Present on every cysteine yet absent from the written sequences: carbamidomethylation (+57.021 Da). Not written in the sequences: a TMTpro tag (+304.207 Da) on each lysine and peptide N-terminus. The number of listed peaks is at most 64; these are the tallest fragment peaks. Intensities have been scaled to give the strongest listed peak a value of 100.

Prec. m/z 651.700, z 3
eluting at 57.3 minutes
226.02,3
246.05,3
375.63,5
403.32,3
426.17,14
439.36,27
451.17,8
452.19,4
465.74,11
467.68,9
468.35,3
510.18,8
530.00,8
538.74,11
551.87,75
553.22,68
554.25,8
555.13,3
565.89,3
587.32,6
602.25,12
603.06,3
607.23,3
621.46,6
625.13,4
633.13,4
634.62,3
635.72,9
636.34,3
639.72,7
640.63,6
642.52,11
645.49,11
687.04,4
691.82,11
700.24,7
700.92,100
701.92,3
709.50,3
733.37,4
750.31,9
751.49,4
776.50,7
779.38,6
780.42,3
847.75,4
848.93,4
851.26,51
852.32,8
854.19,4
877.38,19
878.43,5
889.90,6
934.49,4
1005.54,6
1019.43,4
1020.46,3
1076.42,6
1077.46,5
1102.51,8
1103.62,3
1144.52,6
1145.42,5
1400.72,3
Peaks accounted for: y2 246.05; y5 553.22; y8 877.38; y8++ 439.36; y9 934.49; y9++ 467.68; y10 1005.54; y11 1102.51; y11++ 551.87; y12++ 602.25; b5 750.31; b6 851.26; b6++ 426.17; b8 1019.43; b8++ 510.18; b9 1076.42; b9++ 538.74; b12 1400.72; b12++ 700.92; b16++ 889.90; b11-H2O++ 642.52; b12-H2O++ 691.82; y5 isotope 554.25; b5 isotope 751.49; b6 isotope 852.32; y8 isotope 878.43; b8 isotope 1020.46; b9 isotope 1077.46; y11 isotope 1103.62
Match: GGPAYTPAGPQVPPLAR, secure, 99%
Mods: only the fixed ones; Formula: C83[13C]7H142N22[15N]2O24; Calculated monoisotopic mass: 1952.0804 Da; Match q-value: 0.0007; Source protein: LIM domain-binding protein 3 (LDB3, O75112); Residues: 517-533; Protein's organism: Homo sapiens

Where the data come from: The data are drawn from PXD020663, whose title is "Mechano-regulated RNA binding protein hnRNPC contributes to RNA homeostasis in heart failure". The sample material stems from Homo sapiens. Proteolysis: trypsin. Precursors were fragmented using CID; instrument: Orbitrap Fusion Lumos. Expect fragment mass errors of up to 0.5 m/z.